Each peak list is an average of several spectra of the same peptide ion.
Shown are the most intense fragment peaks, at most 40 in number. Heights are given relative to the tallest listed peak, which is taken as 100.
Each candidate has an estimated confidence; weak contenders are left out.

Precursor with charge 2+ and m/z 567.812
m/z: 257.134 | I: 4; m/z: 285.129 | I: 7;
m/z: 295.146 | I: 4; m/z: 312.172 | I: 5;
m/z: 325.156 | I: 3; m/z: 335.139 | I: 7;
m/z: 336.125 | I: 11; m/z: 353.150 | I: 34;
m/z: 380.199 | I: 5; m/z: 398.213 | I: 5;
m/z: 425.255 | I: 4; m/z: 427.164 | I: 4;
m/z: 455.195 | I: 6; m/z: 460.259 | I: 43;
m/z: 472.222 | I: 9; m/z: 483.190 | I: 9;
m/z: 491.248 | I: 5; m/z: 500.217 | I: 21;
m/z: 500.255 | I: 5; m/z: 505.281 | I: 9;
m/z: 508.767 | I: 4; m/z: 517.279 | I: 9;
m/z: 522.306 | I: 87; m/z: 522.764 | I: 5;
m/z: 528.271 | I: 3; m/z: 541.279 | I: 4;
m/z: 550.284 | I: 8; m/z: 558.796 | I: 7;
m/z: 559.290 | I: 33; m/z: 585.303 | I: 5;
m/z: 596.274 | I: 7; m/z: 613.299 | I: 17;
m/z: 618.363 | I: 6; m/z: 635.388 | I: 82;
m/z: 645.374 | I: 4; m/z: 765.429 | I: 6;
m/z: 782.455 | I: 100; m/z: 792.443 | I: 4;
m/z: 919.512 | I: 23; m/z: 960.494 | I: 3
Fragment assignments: internal HF-CO at 257.134, internal HF at 285.129, y2-NH3 at 295.146, y2 at 312.172, a3 at 325.156, b3-H2O at 335.139, b3-NH3 at 336.125, b3 at 353.150, internal HFL at 398.213, y3 at 425.255, y7++ at 460.259, a4 at 472.222, b4-NH3 at 483.190, b4 at 500.217, y4-NH3 at 505.281, y8-NH3++ at 508.767, y8++ at 517.279, y4 at 522.306, precursor-H2O++ at 558.796, precursor-NH3++ at 559.290, a5 at 585.303, b5-NH3 at 596.274, b5 at 613.299, y5-NH3 at 618.363, y5 at 635.388, y6-NH3 at 765.429, y6 at 782.455, y7 at 919.512, b8 at 960.494
Peptide matches:
#1 TNHFLPIHR, 99%
Modifications: none

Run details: The biological source of the sample is Zea mays. The peptide ions were fragmented by CID.